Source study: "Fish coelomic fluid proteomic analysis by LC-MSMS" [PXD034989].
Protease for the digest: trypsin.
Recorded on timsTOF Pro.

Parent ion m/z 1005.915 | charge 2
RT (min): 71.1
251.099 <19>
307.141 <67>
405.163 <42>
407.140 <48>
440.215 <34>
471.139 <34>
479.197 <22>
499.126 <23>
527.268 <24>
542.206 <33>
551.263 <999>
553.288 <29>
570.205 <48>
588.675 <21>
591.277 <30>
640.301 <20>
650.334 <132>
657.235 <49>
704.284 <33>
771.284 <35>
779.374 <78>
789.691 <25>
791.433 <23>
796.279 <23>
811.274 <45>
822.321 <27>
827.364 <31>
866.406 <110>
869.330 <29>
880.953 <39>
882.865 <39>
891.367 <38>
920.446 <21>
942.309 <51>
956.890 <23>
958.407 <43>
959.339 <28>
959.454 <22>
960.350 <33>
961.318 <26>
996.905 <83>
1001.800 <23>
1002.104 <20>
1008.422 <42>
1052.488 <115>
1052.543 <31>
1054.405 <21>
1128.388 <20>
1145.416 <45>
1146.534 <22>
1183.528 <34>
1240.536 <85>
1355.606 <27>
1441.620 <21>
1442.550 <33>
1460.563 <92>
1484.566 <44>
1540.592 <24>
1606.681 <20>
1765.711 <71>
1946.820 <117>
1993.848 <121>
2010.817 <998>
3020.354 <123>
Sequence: VM[Oxidation]C[Carbamidomethyl]YSNGMWSEVPFC[Carbamidomethyl]K [confident]
Formula: C87H127N21O26S4 | Matched intensity: 71% | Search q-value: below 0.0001 | Protein match: Complement factor H-like (LOC116046164, A0A8C9X943) | Position in protein: 322-337 | Precursor neutral mass: 2009.815 Da
Identified fragments: y2+ at 307.14, y4+ at 551.26, y5+ at 650.33, y6+ at 779.37, y7+ at 866.41, y8+ at 1052.49, y9+ at 1183.53, y10+ at 1240.54, y12+ at 1441.62, y14++ at 882.87, b3+ at 407.14, b4+ at 570.21, b5+ at 657.24, b6+ at 771.28, b8+ at 959.34, b9+ at 1145.42, b12+ at 1460.56, b7-NH3+ at 811.27, b8-NH3+ at 942.31, b9-NH3+ at 1128.39, b12-H2O+ at 1442.55, b13-NH3+ at 1540.59, a4+ at 542.21, parent-H2O++ at 996.91, parent+ at 2010.82, internal M[Oxidation]C[Carbamidomethyl]Y at 471.14, b8+ iso1 at 960.35